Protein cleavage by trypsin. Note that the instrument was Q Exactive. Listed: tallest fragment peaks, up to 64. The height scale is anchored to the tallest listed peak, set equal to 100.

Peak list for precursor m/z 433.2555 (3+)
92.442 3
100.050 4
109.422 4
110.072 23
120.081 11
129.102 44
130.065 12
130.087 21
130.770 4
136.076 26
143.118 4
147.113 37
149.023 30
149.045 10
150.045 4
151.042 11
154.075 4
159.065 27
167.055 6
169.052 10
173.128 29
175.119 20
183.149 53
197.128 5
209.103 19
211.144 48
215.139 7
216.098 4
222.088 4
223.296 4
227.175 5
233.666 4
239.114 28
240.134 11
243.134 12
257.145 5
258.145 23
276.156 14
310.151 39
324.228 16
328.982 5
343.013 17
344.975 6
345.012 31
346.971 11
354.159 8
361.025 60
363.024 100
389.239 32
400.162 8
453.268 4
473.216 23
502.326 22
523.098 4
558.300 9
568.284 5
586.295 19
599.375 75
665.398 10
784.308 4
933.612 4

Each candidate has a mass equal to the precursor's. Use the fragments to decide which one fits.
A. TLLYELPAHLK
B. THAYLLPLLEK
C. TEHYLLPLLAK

Choose B, THAYLLPLLEK. b and y ion matches: 2 for A, 9 for B and 1 for C.

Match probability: 99%
Fragment matches:
  147.113 y1+
  276.156 y2+
  389.239 y3+
  502.326 y4+
  599.375 y5+
  239.114 b2+
  310.151 b3+
  473.216 b4+
  586.295 b5+
  129.102 y1-H2O+
  130.087 y1-NH3+
  258.145 y2-H2O+
  568.284 b5-H2O+
  558.300 a5+
  324.228 LLP internal
  453.268 PLLE internal
  110.072 immonium H
  136.076 immonium Y